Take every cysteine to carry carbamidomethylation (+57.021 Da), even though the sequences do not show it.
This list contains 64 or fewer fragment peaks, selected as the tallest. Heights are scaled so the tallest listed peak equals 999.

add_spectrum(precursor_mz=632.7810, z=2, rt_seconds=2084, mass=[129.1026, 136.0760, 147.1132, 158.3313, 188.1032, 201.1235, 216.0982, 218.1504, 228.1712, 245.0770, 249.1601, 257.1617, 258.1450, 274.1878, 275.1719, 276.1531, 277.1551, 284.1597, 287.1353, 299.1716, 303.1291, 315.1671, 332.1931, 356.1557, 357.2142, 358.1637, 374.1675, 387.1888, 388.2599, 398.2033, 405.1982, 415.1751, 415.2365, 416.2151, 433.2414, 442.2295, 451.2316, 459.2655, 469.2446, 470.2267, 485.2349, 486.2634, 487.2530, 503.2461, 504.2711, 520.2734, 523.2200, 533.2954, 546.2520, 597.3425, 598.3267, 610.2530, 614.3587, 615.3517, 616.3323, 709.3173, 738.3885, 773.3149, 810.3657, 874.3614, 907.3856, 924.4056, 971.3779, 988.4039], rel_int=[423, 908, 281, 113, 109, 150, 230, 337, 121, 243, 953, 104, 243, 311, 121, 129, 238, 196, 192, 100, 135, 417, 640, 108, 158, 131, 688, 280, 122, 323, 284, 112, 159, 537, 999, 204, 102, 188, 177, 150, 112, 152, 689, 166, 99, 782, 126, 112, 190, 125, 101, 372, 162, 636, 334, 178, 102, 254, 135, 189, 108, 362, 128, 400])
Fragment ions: {"y(1)-H2O": 129.1026, "immonium Y": 136.0760, "y(1)": 147.1132, "a(2)": 249.1601, "b(2)": 277.1551, "b(3)-NH3": 374.1675, "y(5)": 523.2200, "y(6)-CH4SO": 546.2520, "y(6)": 610.2530, "y(7)-CH4SO": 709.3173, "y(7)": 773.3149, "y(8)-CH4SO": 810.3657, "y(8)": 874.3614, "y(9)-CH4SO": 924.4056, "y(9)-NH3": 971.3779, "y(9)": 988.4039}
Best match: LYNTYSGM[Oxidation]GDK [99%]
Modifications: oxidation on M8 | Formula: C54H81N13O20S | Calculated monoisotopic mass: 1263.5442 Da | Precursor error: +2.6 ppm | Intensity explained: 33% | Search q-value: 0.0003 | Neutral mass: 1263.547 Da

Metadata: Sampled organism(s): Segatella baroniae B14. The sample: strain: B14; material: cells; medium: M2-B. enzyme=trypsin. Mass spectrometer Q Exactive HF, fragmentation HCD.